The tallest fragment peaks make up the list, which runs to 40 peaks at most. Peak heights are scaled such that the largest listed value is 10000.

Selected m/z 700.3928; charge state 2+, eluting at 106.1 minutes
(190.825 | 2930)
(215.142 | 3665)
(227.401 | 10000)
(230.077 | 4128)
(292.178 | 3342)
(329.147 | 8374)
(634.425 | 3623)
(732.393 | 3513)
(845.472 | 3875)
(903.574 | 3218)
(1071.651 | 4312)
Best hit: NDVLILTGELGAGK
Conf.: 90%
Other candidates: -
Molecular formula: C61H106N16O21; Precursor mass error: -0.6 ppm; Explained intensity: 55%; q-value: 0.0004; Protein's organism: Streptococcus pneumoniae
Annotation: 215.142 [int(LT)] | 230.077 [b2] | 329.147 [b3] | 732.393 [y8] | 845.472 [y9] | 1071.651 [y11]

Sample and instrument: The sample was taken from Streptococcus pneumoniae D39. Conditions of this sample: strain: D39; material: cell lysate; medium: C+Y medium; time: exponential phase (OD600 0.2); extract: GFP-Trap pull-down. Cleavage enzyme: trypsin. Note that the instrument was Orbitrap Exploris 480.